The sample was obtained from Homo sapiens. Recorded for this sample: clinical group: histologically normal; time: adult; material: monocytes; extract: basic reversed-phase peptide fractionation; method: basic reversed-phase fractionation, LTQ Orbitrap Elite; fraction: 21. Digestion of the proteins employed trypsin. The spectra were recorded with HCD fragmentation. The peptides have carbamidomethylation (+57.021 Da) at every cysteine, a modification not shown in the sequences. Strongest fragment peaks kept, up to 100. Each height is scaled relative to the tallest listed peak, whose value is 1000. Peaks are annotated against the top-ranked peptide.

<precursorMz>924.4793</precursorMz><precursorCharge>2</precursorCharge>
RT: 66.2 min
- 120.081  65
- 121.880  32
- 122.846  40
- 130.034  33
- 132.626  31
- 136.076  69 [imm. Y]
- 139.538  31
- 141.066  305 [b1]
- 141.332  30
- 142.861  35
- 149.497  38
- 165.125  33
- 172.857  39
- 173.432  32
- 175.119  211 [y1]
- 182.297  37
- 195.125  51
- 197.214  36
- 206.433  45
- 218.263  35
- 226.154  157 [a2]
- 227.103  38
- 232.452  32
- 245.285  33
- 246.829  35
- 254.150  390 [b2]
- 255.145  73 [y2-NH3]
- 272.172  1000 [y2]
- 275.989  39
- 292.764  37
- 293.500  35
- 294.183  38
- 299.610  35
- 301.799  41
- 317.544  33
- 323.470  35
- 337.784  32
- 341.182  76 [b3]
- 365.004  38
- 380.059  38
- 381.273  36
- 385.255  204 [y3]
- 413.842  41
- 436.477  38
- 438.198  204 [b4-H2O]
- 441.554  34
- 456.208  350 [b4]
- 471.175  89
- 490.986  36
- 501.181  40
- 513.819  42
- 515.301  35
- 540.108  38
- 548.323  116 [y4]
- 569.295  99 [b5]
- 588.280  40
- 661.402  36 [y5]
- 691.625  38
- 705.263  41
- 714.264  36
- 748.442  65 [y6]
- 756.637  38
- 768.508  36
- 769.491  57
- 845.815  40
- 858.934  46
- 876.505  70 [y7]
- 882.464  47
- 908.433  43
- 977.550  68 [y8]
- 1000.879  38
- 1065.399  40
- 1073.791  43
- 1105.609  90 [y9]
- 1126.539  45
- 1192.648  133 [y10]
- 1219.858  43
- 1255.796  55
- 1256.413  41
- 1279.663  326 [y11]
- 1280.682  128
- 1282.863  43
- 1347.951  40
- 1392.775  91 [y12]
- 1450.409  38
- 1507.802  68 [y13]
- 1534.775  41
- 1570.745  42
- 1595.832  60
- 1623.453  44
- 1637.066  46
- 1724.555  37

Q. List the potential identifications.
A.
1. [Carbamyl]-PLSDISSQTQSIYIPR | 99%

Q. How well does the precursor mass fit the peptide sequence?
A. theoretical_mz=924.4785; error=+0.8 ppm.